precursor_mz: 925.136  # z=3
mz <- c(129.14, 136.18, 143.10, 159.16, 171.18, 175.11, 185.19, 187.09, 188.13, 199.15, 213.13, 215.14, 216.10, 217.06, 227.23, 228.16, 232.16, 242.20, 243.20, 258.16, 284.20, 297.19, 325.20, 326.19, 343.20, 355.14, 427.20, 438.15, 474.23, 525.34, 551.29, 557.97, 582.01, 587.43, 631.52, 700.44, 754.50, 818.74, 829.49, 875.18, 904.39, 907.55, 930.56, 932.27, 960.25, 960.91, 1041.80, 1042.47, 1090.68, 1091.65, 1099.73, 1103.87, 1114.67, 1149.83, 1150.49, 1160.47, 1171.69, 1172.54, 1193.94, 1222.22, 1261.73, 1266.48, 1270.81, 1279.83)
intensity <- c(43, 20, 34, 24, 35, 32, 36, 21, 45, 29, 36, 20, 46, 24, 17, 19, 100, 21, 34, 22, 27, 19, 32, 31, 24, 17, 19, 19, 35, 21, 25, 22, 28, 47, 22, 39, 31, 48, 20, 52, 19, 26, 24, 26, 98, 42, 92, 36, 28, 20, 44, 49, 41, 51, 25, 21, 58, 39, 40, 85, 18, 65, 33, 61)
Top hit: AGNPDIMSGVHPDLVVGPSTEIIAGNGR
Confidence: almost certain
Runners-up: none in contention
PTMs: none
Calculated monoisotopic mass: 2772.3865 Da
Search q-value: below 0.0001
Protein: Urease subunit alpha (ureC, A0QYE0)
Location: 104-131
Protein's organism: Mycolicibacterium smegmatis
Neutral mass: 2772.386 Da
Stretches of unproven order: A1-G2, P4-D5, M7-V15, P18-S19, A24-N26
Assignments: b2 = 129.14; y1 = 175.11; a3 or y2-NH3 = 215.14; y2 = 232.16; b3 = 243.20; b5-NH3 = 438.15; y5 = 474.23; b6-NH3 = 551.29; y11++ = 557.97; y6 = 587.43; y7 = 700.44; y8 = 829.49; y18-H2O++ = 907.55; y9 = 930.56; y22++ = 1103.87; y11 = 1114.67; b23++ = 1150.49; y23++ = 1160.47; y12 = 1171.69; y12 iso1 = 1172.54; y25++ = 1266.48; y13 = 1270.81

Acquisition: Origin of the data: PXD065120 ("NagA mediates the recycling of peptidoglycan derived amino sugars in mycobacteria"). Source species: Mycolicibacterium smegmatis. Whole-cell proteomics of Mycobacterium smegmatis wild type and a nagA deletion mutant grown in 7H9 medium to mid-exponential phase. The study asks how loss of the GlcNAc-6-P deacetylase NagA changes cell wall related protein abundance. Sample conditions: material: whole cells; medium: Middlebrook 7H9; time: mid-exponential phase (OD600 0.8); genotype: wild type. For digestion, trypsin was used. Spectra from Orbitrap Fusion. Fragments were measured at unit resolution, so match them within 0.5 m/z.